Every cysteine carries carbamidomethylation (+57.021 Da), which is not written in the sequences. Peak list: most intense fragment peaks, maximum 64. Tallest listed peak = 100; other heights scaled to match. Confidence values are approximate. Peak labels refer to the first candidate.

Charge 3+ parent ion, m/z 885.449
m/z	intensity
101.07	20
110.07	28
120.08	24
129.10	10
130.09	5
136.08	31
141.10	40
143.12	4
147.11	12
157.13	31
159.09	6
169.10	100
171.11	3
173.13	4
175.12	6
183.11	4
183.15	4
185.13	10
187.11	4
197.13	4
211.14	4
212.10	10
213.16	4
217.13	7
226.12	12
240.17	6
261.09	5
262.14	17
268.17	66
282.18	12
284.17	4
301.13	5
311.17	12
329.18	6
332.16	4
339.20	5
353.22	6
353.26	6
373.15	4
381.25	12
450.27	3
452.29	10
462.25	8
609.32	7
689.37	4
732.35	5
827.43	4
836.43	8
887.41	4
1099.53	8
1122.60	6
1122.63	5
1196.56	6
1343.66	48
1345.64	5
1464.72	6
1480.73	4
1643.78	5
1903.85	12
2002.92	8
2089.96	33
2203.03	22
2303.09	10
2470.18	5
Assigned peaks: 147.11 [y1 +K]; 262.14 [y2 +D]; 462.25 [y4 +SL]; 609.32 [y5 +F]; 827.43 [y7 +AF]; 1099.53 [y10 +GSQ]; 1343.66 [y12 +PF]; 1480.73 [y13 +H]; 1643.78 [y14 +Y]; 1903.85 [y16 +ME]; 2002.92 [y17 +V]; 2089.96 [y18 +S]; 2203.03 [y19 +L]; 2470.18 [y22 +PAV]; 185.13 [b2 +AL]; 282.18 [b3 +P]; 353.22 [b4 +A]; 452.29 [b5 +V]; 129.10 [y1-H2O]; 130.09 [y1-NH3]; 732.35 [y13-NH3++]; 157.13 [a2]; 141.10 [PA-CO internal]; 143.12 [AV-CO internal]; 169.10 [PA internal]; 171.11 [AV internal]; 183.15 [LP-CO internal]; 187.11 [SV internal]; 211.14 [LP internal]; 213.16 [VL internal]; 261.09 [ME internal]; 268.17 [PAV internal]; 301.13 [YH internal]; 381.25 [LPAV internal]; 101.07 [immonium Q]; 110.07 [immonium H]; 120.08 [immonium F]; 136.08 [immonium Y]
Plausible peptides:
- ALPAVLSVMEYHPFGSQAFFSLDK 99%
Monoisotopic mass: 2653.3250 Da
Intensity explained: 80%
Backbone bonds with an ion: 16 of 23
Neutral mass: 2653.325 Da

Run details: Protein cleavage by trypsin. Acquisition was done on Q Exactive. Peaks come from MaxQuant's processed lists, in which most multiply charged fragments are given as 1+.